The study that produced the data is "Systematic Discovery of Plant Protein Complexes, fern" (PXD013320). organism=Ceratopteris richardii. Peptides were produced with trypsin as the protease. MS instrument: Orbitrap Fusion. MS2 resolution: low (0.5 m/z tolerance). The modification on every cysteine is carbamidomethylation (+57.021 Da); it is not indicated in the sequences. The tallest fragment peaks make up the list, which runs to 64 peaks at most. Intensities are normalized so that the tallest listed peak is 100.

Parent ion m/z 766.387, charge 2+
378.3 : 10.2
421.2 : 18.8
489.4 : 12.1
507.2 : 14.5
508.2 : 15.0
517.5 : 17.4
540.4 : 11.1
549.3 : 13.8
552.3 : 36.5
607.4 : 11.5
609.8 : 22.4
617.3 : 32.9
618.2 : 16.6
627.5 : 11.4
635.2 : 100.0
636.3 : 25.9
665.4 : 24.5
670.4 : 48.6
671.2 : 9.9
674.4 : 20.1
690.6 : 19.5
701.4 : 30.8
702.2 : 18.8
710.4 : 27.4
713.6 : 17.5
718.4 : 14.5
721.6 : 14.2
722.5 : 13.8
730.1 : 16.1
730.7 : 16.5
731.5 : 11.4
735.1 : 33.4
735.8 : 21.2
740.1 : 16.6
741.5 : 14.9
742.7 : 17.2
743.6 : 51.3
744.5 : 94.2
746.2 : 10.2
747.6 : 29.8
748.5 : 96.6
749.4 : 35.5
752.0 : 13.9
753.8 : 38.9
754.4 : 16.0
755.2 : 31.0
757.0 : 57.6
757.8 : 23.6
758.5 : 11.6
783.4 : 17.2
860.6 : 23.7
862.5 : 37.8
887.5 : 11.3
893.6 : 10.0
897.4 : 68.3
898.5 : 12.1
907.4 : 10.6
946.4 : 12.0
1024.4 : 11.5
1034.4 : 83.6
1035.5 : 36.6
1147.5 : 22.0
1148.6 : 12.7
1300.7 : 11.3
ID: AIEALHNFQFEGR
Assignment confidence: near certain
Other candidates: none close
Elemental formula: C69H102N20O20; Calculated monoisotopic mass: 1530.7579 Da; Bond coverage: 9 of 12; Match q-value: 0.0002; From protein: RRM domain-containing protein (KP509_23G030100, A0A8T2S0Q3); Position in protein: 268-280
Annotation: 508.2 is y4, 609.8 is y10^2, 617.3 is b6-H2O, 635.2 is b6, 636.3 is y5, 674.4 is y11^2, 783.4 is y6, 897.4 is y7, 898.5 is y7 iso1, 1024.4 is b9, 1034.4 is y8, 1035.5 is y8 iso1, 1147.5 is y9, 1148.6 is y9 iso1, 1300.7 is b11